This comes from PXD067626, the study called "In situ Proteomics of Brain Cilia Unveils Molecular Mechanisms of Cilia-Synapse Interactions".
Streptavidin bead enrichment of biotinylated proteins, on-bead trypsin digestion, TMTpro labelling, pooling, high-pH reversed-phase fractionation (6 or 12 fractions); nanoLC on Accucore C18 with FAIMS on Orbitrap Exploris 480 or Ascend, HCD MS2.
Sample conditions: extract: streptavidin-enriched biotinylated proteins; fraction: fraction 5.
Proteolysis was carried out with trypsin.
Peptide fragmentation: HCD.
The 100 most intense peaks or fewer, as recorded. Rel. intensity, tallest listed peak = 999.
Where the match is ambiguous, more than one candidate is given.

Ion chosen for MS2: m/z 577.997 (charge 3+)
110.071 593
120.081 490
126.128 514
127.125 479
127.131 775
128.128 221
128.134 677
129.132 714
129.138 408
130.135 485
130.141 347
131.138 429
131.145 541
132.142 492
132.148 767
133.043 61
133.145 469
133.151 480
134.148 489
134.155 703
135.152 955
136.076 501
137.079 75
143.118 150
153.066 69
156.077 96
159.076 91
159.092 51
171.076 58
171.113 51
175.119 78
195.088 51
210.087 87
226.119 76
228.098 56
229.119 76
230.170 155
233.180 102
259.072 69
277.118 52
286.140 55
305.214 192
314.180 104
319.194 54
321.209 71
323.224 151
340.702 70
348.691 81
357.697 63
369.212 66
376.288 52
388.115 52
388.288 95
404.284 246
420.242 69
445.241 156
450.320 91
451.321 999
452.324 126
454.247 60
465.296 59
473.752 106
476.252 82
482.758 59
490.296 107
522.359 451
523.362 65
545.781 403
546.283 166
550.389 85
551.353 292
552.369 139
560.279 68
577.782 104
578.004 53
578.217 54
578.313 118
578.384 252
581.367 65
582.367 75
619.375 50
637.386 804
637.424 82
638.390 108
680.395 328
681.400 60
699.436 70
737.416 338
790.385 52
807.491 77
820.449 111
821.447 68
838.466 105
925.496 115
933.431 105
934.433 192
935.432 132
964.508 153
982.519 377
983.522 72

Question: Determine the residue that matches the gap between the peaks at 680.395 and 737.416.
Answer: The residue matching the gap of 57.021 is glycine (G), residue mass 57.021.

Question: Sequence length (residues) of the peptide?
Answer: 11 amino acid residues.

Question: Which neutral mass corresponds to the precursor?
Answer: It is 1730.969 Da, since (m/z − 1.00728) × 3 gives that value.

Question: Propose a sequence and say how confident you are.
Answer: [+304.2071]-VFEGTSGIDAK[+304.2071]
Estimated probability: 0.99

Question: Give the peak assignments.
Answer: imm F (120.081) | reporter (126.128) | reporter (127.125) | reporter (127.131) | reporter (128.128) | reporter (128.134) | reporter (129.132) | reporter (129.138) | reporter (130.135) | reporter (130.141) | reporter (131.138) | reporter (131.145) | reporter (132.142) | reporter (132.148) | reporter (133.145) | reporter (133.151) | reporter (134.148) | reporter (134.155) | reporter (135.152) | internal-GI-CO (143.118) | internal-GT (159.076) | internal-GI (171.113) | internal-ID (229.119) | internal-FE (277.118) | internal-GID (286.140) | whole tag (305.214) | y(3)²⁺ (319.194) | a(1) (376.288) | b(1) (404.284) | y(1) (451.321) | y(1) isotope (452.324) | y(2) (522.359) | y(2) isotope (523.362) | b(2) (551.353) | y(3)-H2O (619.375) | y(3) (637.386) | y(3) isotope (638.390) | b(3) (680.395) | b(3) isotope (681.400) | b(4) (737.416) | y(5) (807.491) | b(5)-H2O (820.449) | b(5)-H2O isotope (821.447) | b(5) (838.466) | b(6) (925.496) | b(7)-H2O (964.508) | b(7) (982.519) | b(7) isotope (983.522)

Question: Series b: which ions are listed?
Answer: b1, b2, b3, b4, b5, b6 and b7.

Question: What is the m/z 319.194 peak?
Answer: The peak at m/z 319.194 is the ion y(3)²⁺, which here means the last 3 residues (DAK), charge 2+.